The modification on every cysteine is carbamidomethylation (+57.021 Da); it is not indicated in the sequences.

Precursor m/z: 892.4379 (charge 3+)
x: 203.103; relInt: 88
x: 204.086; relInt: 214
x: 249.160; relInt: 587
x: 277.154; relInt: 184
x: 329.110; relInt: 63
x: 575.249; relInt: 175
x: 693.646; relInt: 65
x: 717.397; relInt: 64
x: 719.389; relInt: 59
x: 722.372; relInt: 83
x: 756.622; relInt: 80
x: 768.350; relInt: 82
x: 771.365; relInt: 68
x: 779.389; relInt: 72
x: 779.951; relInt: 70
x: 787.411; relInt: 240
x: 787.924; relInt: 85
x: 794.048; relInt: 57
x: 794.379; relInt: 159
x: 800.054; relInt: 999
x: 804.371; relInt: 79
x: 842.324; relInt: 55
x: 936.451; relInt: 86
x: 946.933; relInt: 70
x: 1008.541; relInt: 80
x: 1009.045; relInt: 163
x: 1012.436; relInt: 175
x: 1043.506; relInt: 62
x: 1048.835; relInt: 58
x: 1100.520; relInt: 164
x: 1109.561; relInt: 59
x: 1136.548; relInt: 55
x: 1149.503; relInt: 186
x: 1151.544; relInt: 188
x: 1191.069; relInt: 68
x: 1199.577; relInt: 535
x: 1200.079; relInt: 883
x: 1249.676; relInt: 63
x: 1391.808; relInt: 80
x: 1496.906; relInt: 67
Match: YLPTDTLLNHMLIHGLSCPYCR isolated at M+1
P(correct): 50%
Other possibilities: YLPTDTLLN(+0.98)HMLIHGLSCPYCR (confidence 10%)
The 1 Da shift has two readings: isotope or deamidation.
Measured neutral mass: 2674.292 Da (M+1 peak)
Assigned peaks, taking the likeliest candidate:
x: 203.103; relInt: 88; label: n/a
x: 204.086; relInt: 214; label: n/a
x: 249.160; relInt: 587; label: a2
x: 277.154; relInt: 184; label: b2
x: 329.110; relInt: 63; label: n/a
x: 575.249; relInt: 175; label: y9^2
x: 693.646; relInt: 65; label: n/a
x: 717.397; relInt: 64; label: n/a
x: 719.389; relInt: 59; label: n/a
x: 722.372; relInt: 83; label: n/a
x: 756.622; relInt: 80; label: n/a
x: 768.350; relInt: 82; label: n/a
x: 771.365; relInt: 68; label: n/a
x: 779.389; relInt: 72; label: n/a
x: 779.951; relInt: 70; label: n/a
x: 787.411; relInt: 240; label: n/a
x: 787.924; relInt: 85; label: n/a
x: 794.048; relInt: 57; label: n/a
x: 794.379; relInt: 159; label: n/a
x: 800.054; relInt: 999; label: y20^3
x: 804.371; relInt: 79; label: n/a
x: 842.324; relInt: 55; label: y6
x: 936.451; relInt: 86; label: n/a
x: 946.933; relInt: 70; label: n/a
x: 1008.541; relInt: 80; label: n/a
x: 1009.045; relInt: 163; label: n/a
x: 1012.436; relInt: 175; label: y8
x: 1043.506; relInt: 62; label: n/a
x: 1048.835; relInt: 58; label: n/a
x: 1100.520; relInt: 164; label: y18^2
x: 1109.561; relInt: 59; label: n/a
x: 1136.548; relInt: 55; label: n/a
x: 1149.503; relInt: 186; label: y9
x: 1151.544; relInt: 188; label: n/a
x: 1191.069; relInt: 68; label: y20-NH3^2
x: 1199.577; relInt: 535; label: y20^2
x: 1200.079; relInt: 883; label: y20^2 iso1
x: 1249.676; relInt: 63; label: n/a
x: 1391.808; relInt: 80; label: n/a
x: 1496.906; relInt: 67; label: n/a

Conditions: Sample organism: Homo sapiens. Experimental condition: strain: U2OS; treatment: untreated; time: 0 h; extract: His10-SUMO-2 conjugate purification (denaturing). The protease used was trypsin. The data were collected using HCD fragmentation.